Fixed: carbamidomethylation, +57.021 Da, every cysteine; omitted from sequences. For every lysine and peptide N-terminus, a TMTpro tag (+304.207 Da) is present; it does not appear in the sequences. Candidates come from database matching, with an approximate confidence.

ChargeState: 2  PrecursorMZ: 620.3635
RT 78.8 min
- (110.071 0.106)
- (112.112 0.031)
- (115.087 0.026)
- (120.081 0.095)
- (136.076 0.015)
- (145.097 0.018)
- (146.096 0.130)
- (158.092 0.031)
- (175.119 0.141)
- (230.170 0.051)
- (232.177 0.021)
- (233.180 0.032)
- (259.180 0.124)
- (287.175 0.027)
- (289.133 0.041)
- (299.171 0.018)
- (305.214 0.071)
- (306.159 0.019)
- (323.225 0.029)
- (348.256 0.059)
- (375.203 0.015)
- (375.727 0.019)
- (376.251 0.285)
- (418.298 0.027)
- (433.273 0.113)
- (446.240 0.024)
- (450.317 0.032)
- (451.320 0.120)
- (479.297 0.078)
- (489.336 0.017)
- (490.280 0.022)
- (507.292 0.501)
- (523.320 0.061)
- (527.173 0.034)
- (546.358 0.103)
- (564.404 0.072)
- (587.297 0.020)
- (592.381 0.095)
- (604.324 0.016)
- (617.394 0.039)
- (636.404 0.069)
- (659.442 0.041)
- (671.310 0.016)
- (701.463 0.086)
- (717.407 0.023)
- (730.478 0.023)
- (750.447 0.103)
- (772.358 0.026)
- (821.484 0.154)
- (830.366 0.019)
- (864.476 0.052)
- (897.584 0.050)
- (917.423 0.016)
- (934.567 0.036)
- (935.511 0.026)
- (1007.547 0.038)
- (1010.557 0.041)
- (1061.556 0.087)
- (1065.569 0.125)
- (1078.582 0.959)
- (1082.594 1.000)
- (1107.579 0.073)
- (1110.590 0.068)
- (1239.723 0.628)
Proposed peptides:
#1 AFLNAIMR (99%)
Modified residues: only the fixed ones
Error: -0.4 ppm
Explained intensity: 29%
Bonds covered: 7 of 7
Measured neutral mass: 1238.712 Da
Stretches of unproven order: none
Assignments:
mz,ion
175.119,y1
306.159,y2
490.280,y4
604.324,y5
717.407,y6
864.476,y7
376.251,b1
523.320,b2
636.404,b3
750.447,b4
821.484,b5
934.567,b6
158.092,y1-17
289.133,y2-17
587.297,y5-17
348.256,a1
1239.723,parent
120.081,immonium F
305.214,whole tag

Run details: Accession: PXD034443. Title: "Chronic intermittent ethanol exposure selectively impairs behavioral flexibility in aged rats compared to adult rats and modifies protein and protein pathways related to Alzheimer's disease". organism=Rattus norvegicus. For digestion, trypsin was used. The experiment used Q Exactive HF as its mass spectrometer.